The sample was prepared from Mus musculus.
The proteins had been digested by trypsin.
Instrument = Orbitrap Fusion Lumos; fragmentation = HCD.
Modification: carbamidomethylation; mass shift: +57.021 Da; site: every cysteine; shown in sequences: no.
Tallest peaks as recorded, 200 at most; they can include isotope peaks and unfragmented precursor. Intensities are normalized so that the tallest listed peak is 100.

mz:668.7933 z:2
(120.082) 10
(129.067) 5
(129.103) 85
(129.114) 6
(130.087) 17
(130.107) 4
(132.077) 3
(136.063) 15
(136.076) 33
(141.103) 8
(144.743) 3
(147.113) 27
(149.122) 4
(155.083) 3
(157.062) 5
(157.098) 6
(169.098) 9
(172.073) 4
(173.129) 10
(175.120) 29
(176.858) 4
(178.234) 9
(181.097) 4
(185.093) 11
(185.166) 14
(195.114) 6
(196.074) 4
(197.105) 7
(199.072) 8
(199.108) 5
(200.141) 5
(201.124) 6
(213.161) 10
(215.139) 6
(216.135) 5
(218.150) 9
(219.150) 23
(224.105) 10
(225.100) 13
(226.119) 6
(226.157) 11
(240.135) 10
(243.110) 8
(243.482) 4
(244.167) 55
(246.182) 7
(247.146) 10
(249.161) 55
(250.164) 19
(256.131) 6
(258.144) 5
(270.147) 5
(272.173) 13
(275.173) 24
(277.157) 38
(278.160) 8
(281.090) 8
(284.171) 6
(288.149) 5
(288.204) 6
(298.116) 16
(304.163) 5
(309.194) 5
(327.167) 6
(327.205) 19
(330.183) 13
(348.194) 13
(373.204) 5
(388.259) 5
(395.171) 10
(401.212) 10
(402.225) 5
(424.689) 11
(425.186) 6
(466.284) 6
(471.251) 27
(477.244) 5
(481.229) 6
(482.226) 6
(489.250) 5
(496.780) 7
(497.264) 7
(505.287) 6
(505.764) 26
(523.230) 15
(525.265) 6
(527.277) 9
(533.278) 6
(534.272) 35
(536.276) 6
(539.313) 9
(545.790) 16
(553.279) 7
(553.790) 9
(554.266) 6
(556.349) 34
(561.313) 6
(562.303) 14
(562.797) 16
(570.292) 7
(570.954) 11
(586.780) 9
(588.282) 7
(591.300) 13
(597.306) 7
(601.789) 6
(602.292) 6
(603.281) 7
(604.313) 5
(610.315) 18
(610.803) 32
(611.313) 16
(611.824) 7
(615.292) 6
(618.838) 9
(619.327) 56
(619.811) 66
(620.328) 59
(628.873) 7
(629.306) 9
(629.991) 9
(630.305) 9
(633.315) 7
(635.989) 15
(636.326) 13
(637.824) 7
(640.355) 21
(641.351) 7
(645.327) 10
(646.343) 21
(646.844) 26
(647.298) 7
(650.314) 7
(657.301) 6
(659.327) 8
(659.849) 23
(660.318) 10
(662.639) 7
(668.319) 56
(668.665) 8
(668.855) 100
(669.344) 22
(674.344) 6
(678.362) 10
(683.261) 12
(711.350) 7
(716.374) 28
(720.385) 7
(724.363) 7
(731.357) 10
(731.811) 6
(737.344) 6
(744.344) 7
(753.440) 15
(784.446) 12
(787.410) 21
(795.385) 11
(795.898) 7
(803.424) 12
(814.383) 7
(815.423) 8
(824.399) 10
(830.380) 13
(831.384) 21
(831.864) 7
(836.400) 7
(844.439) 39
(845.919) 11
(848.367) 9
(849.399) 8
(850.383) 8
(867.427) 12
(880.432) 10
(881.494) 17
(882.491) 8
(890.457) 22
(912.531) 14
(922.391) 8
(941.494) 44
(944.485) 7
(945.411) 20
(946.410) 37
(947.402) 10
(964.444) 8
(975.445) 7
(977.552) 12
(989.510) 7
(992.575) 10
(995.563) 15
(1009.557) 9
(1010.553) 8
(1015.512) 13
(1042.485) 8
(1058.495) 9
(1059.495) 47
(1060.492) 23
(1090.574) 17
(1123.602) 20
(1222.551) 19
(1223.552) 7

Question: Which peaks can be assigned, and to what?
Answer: 129.103: y1-H2O, 130.087: y1-NH3, 130.107: y1-H2O iso1, 147.113: y1, 172.073: b3, 200.141: y2-H2O, 201.124: y2-NH3, 218.150: y2, 226.119: internal PGA, 258.144: y3-NH3, 275.173: y3, 298.116: b5-H3PO4, 388.259: y4, 395.171: b6-H3PO4, 471.251: y10 2+, 505.764: y11-H3PO4 2+, 523.230: b8-H3PO4, 534.272: y12-H3PO4 2+, 556.349: y6, 591.300: y14-H3PO4 2+, 619.811: p-H3PO4 2+, 683.261: b9-H3PO4, 716.374: y7, 787.410: y8, 844.439: y9, 941.494: y10, 964.444: b12-H3PO4

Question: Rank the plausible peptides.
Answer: GGGGS(ph)PGACPALGAK
Est. probability: 0.99

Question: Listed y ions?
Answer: y1, y2, y3, y4, y6, y7, y8, y9 and y10.

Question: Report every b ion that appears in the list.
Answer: b3.

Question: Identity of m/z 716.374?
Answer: m/z 716.374 is y7: the last 7 residues (CPALGAK), charge 1+.